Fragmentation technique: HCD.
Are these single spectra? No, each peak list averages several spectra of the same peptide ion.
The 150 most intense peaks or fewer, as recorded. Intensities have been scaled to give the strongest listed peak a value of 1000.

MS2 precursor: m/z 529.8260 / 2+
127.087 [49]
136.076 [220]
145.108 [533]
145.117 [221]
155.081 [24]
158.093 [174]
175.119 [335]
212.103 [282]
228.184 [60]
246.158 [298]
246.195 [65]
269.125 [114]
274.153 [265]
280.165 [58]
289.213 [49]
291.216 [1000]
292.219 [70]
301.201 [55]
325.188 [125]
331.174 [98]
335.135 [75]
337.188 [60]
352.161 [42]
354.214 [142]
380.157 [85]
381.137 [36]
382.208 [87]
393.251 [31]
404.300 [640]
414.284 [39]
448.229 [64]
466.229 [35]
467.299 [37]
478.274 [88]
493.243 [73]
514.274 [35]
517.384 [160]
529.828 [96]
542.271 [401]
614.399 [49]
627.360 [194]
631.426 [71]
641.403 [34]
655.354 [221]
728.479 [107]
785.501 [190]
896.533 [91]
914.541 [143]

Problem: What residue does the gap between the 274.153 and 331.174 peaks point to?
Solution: Observed difference: 57.021. Matching residue: glycine (G). Residue mass: 57.021.

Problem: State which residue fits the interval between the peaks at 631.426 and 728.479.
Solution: The interval measures 97.053 and matches proline (P), residue mass 97.053.

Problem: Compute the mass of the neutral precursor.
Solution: The neutral mass is 1057.637 Da, from (m/z − 1.00728) × 2.

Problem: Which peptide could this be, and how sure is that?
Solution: (+144.10)-EGPNLLK(+144.10), probability 0.99

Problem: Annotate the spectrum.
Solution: y1 = 291.216; y2 = 404.300; y3 = 517.384; y4 = 631.426; y5 = 728.479; y6 = 785.501; y6²⁺ = 393.251; b1 = 274.153; b2 = 331.174; b4 = 542.271; b5 = 655.354; y4-NH3 = 614.399; a1 = 246.158; a4 = 514.274; a5 = 627.360; parent²⁺ = 529.828; internal-GP-CO = 127.087; internal-GP = 155.081; internal-PN = 212.103; internal-GPN = 269.125; internal-PNL = 325.188; internal-GPNL = 382.208; tag ion = 145.108; y1 isotope = 292.219

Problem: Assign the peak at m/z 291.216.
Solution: That's y1 at m/z 291.216, in other words the last residue (K), charge 1+.

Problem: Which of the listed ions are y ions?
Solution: y1, y2, y3, y4, y5 and y6.

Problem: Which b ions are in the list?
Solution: b1, b2, b4 and b5.

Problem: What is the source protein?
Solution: Photosystem I reaction center subunit II-1, chloroplastic (psaD1, Q9S7H1), residues 122 to 128; the same sequence is also encoded elsewhere (other genes: 1).